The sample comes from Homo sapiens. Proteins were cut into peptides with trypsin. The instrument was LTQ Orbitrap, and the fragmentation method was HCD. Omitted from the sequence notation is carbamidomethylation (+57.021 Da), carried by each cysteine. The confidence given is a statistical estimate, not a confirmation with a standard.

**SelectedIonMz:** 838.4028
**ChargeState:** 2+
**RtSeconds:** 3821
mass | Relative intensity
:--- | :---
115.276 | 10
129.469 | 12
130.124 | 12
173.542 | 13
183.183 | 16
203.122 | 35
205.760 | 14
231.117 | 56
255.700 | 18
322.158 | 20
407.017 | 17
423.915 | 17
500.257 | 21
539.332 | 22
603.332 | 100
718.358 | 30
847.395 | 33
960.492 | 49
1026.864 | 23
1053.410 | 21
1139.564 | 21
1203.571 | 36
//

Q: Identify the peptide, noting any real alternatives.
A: {"MVIENELEDPAIM[+15.9949]R": "very high"}

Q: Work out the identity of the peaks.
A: a2 at 203.122, b2 at 231.117, y2 at 322.158, y5-CH4SO at 539.332, y5 at 603.332, y6 at 718.358, y7 at 847.395, y8 at 960.492, y10 at 1203.571

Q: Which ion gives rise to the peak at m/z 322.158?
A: m/z 322.158 corresponds to y2, i.e. the last 2 residues (MR), charge 1+.

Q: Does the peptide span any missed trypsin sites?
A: None.

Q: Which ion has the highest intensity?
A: That's y5 at m/z 603.332, in other words the last 5 residues (PAIMR), charge 1+.

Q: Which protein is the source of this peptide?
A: Protein PAT1 homolog 1 (PATL1, Q86TB9), residues 93 to 106.